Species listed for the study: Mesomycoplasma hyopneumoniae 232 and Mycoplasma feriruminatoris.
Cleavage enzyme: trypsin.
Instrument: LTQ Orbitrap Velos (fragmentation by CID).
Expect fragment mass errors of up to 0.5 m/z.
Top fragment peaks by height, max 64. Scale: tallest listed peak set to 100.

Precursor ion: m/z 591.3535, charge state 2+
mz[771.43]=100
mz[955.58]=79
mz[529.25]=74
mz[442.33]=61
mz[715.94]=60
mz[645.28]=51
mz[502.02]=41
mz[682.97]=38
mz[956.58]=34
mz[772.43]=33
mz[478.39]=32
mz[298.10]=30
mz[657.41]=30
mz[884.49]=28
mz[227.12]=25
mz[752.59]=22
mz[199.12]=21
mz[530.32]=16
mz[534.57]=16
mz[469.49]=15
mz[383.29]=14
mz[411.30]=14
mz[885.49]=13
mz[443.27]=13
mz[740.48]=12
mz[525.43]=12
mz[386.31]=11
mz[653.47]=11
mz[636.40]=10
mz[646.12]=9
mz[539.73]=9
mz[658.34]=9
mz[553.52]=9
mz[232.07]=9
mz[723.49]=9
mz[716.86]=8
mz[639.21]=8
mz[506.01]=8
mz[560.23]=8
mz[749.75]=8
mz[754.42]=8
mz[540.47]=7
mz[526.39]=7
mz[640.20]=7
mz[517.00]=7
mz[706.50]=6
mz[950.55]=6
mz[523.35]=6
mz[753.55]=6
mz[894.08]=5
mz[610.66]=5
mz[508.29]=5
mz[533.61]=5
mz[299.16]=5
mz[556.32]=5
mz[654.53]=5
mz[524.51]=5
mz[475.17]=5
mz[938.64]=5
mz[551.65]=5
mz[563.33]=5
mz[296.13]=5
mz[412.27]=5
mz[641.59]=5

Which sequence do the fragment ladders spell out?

Precursor record: m/z 591.3535 | charge 2+ | neutral mass 1180.692 Da.

y fragments, read from the C-terminus, starting with one water and one proton (19.018):
y2 232.07: +213.05 = a gap consistent with G + R, or N + V
y4 442.33: +210.26 = a gap consistent with L/I + P
y5 529.25: +86.92 = S
y6 657.41: +128.16 = K/Q
y7 771.43: +114.02 = N
y8 884.49: +113.06 = L/I
y9 955.58: +71.09 = A
Interval from the last y ion to the full peptide (MH+): 226.12 = a gap consistent with E + P, or L/I + L/I

From a start of one proton (1.007), the b ions read from the N-terminal end:
b2 227.12: +226.11 = a gap consistent with E + P, or L/I + L/I
b3 298.10: +70.98 = A
b4 411.30: +113.20 = L/I
b5 525.43: +114.13 = N
b6 653.47: +128.04 = K/Q
b7 740.48: +87.01 = S
b9 950.55: +210.07 = a gap consistent with L/I + P
MH+ - H2O - last b ion: 213.14 = a gap consistent with G + R, or N + V

The steps fix {226.11}ALN(K/Q)S{210.07}{213.05}, where a mass stands for residues that they leave open. L stands for leucine or isoleucine, which have the same mass.

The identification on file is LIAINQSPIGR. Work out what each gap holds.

- LI: calculated 226.168, observed 226.11
- PI: calculated 210.137, observed 210.07
- GR: calculated 213.123, observed 213.05
Total: 1180.693 Da calculated, 1180.692 Da from the precursor.

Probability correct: 0.99
Explained peaks:
* 232.07 = y2
* 442.33 = y4
* 529.25 = y5
* 657.41 = y6
* 771.43 = y7
* 386.31 = y7^2
* 884.49 = y8
* 955.58 = y9
* 478.39 = y9^2
* 227.12 = b2
* 298.10 = b3
* 411.30 = b4
* 525.43 = b5
* 653.47 = b6
* 740.48 = b7
* 950.55 = b9
* 754.42 = y7-NH3
* 508.29 = b5-NH3
* 636.40 = b6-NH3
* 723.49 = b7-NH3
* 199.12 = a2
* 383.29 = a4
* 412.27 = b4 M+1
* 443.27 = y4 M+1
* 530.32 = y5 M+1
* 654.53 = b6 M+1
* 658.34 = y6 M+1
* 772.43 = y7 M+1
* 885.49 = y8 M+1
* 956.58 = y9 M+1